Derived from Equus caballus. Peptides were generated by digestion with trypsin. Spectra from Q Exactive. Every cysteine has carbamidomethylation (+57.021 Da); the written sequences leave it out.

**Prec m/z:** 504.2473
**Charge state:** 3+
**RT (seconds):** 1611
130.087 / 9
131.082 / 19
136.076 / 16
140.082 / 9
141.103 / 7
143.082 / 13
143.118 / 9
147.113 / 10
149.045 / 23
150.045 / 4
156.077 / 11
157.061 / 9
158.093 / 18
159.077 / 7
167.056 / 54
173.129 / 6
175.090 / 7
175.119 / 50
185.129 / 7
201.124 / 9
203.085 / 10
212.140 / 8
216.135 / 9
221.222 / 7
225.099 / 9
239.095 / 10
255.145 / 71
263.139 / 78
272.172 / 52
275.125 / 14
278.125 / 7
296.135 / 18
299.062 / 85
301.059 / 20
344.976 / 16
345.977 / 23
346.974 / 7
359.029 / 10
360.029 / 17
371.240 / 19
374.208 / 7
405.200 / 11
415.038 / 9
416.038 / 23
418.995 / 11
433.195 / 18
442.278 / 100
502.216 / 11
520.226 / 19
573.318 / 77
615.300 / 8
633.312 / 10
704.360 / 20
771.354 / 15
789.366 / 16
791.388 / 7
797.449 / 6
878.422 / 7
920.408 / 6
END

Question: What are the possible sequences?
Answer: SAHHSLSSMMAVPR, very strong, 99%

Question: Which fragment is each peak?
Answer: 131.082 is a2 | 158.093 is y1-NH3 | 159.077 is b2 | 173.129 is internal-SL-CO | 175.090 is internal-MA-CO | 175.119 is y1 | 201.124 is internal-SL | 203.085 is internal-MA | 225.099 is internal-HS | 255.145 is y2-NH3 | 272.172 is y2 | 275.125 is internal-HH | 278.125 is b3-H2O | 296.135 is b3 | 371.240 is y3 | 405.200 is a4 | 433.195 is b4 | 442.278 is y4 | 502.216 is b5-H2O | 520.226 is b5 | 573.318 is y5 | 615.300 is b6-H2O | 633.312 is b6 | 704.360 is y6 | 789.366 is b8-H2O | 791.388 is y7 | 878.422 is y8 | 920.408 is b9-H2O